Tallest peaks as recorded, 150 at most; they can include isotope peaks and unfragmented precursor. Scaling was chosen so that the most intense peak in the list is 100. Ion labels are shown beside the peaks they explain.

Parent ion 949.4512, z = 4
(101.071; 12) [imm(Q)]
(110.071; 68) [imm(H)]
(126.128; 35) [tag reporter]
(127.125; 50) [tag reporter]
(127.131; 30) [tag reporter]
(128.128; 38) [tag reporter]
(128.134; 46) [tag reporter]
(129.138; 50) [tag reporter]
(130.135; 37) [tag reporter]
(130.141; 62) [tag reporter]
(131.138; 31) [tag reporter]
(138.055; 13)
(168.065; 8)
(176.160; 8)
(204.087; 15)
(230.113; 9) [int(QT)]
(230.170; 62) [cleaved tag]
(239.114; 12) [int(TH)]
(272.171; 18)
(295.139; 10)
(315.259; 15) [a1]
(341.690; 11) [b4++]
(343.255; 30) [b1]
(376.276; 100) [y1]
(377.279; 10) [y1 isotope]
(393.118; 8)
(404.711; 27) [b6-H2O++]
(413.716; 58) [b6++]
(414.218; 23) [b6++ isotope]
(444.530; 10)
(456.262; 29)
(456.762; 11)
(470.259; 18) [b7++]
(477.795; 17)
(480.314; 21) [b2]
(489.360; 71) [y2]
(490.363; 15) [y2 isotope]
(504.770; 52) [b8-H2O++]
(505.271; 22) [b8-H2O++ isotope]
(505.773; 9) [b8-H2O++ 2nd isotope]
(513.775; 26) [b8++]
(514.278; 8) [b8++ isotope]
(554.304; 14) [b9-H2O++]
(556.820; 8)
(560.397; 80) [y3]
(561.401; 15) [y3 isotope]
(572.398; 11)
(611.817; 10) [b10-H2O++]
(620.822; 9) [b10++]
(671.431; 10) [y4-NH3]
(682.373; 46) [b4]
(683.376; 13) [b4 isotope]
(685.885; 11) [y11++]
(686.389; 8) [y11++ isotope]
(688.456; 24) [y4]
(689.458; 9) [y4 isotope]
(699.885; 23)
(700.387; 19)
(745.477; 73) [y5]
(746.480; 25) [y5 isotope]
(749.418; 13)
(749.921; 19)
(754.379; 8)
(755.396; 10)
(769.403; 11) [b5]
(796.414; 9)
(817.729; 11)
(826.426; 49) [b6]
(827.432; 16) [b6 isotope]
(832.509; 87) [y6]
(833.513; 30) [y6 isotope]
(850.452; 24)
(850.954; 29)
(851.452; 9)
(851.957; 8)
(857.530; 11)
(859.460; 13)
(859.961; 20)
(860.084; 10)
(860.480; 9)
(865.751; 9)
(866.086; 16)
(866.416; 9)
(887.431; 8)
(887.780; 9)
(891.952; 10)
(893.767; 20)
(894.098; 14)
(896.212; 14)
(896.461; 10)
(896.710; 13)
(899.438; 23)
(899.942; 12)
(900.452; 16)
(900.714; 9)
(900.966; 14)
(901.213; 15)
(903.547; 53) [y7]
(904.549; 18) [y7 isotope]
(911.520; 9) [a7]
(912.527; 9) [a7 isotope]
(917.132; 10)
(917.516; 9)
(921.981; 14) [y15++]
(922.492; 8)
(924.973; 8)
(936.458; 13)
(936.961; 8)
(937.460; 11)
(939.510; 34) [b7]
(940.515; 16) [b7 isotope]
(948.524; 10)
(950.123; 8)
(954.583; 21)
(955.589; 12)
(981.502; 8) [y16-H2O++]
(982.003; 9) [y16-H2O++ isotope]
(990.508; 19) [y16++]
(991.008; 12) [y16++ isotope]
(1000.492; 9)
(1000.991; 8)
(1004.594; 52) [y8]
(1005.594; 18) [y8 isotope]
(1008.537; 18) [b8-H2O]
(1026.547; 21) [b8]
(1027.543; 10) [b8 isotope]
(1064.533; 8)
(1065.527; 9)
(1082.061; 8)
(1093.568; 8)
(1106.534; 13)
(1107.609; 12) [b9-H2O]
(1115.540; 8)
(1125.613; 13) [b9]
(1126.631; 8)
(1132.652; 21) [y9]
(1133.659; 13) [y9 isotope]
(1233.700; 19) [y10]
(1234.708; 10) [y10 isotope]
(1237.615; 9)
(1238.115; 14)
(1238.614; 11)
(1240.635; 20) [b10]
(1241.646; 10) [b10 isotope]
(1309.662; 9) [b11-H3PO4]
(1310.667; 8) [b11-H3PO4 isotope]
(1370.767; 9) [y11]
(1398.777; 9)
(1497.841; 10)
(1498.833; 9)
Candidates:
1. [TMT6plex]-LHSDSGISVDS[Phospho]QS[Phospho]LHDQQTHTQTASGQALK[TMT6plex] (highly likely, 95%)
Source protein: Tumor necrosis factor receptor superfamily member 16 (Ngfr, P07174)
Position in protein: 302-331
Species: Rattus norvegicus
Neutral mass: 3793.776 Da
Residues the ladder does not order: S3-D4, S11-L14, D16-T19

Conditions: The sample was prepared from Rattus norvegicus. Conditions of this sample: strain: INS-1E; material: cell lysate; medium: Krebs-Ringer bicarbonate HEPES buffer; extract: TiO2 phosphopeptide-enriched; multiplexed conditions: high glucose 16.7 mM and low glucose 2.5 mM at 5, 30 and 60 min. Peptides were produced with trypsin as the protease. Instrument: LTQ Orbitrap Elite.